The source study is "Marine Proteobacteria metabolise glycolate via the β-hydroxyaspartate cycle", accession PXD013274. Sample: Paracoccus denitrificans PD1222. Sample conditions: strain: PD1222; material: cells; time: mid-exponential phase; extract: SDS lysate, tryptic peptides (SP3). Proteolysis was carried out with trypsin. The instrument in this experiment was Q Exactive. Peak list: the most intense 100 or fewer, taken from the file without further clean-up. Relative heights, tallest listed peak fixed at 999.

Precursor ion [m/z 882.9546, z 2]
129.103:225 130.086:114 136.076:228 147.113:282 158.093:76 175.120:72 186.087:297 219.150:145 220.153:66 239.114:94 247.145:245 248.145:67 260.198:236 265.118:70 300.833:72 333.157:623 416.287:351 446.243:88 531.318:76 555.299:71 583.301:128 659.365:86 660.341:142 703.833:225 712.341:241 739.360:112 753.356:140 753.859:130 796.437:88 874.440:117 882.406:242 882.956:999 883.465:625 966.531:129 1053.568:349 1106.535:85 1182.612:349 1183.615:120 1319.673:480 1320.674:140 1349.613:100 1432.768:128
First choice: NAFLHESGIHQDGVLK
Reliability: secure, 99%
Runners-up: n/a
Mods: none | Precursor error: -0.5 ppm | Source protein: 2-isopropylmalate synthase (leuA, A1B9A2) | Residues: 292-307 | Measured neutral mass: 1763.895 Da | Stretches of unproven order: N1-A2, G8-I9
Peak annotations:
129.103: y1-H2O
130.086: y1-NH3
147.113: y1
158.093: a2
186.087: b2
260.198: y2
333.157: b3
416.287: y4
446.243: b4
531.318: y5
583.301: b5
659.365: y6
660.341: y12^2
703.833: b13^2
712.341: b6
753.356: b14^2
753.859: b14^2+i
796.437: y7
874.440: prec-NH3^2
882.956: prec^2
883.465: prec^2+i
966.531: y9
1053.568: y10
1106.535: b10
1182.612: y11
1183.615: y11+i
1319.673: y12
1320.674: y12+i
1349.613: b12
1432.768: y13